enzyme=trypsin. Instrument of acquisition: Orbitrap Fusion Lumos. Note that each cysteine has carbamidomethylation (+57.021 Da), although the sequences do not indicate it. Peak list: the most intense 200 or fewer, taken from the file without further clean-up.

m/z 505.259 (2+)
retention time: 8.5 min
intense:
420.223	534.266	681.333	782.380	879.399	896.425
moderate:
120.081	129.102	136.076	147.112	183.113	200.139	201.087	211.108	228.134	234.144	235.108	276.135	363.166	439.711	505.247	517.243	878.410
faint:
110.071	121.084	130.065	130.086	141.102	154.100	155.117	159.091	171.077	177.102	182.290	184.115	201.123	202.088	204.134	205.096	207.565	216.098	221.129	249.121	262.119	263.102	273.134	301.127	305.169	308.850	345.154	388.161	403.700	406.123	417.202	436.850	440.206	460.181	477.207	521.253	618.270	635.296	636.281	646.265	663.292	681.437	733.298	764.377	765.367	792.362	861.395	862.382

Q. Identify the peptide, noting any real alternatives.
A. INTFNWSK
How sure: 0.99

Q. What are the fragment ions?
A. immonium F at 120.081; immonium F+i at 121.084; y1-H2O at 129.102; y1-NH3 at 130.086; y1 at 147.112; immonium W at 159.091; a2 at 200.139; b2-NH3 at 211.108; NT internal at 216.098; TF-CO internal at 221.129; b2 at 228.134; y2 at 234.144; TF internal at 249.121; FN internal at 262.119; NW-CO internal at 273.134; NW internal at 301.127; NTF-H2O internal at 345.154; NTF internal at 363.166; NWS internal at 388.161; y3 at 420.223; y7-H2O^2 at 439.711; y7-NH3^2 at 440.206; NTFN internal at 477.207; y4-NH3 at 517.243; y4 at 534.266; y5 at 681.333; y6-H2O at 764.377; y6 at 782.380; y7-H2O at 878.410; y7-NH3 at 879.399; y7 at 896.425

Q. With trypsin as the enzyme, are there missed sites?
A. No.

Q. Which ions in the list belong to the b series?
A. b2.

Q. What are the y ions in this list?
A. y1, y2, y3, y4, y5, y6 and y7.

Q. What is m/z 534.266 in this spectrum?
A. The ion y4 accounts for m/z 534.266: the last 4 residues (NWSK), charge 1+.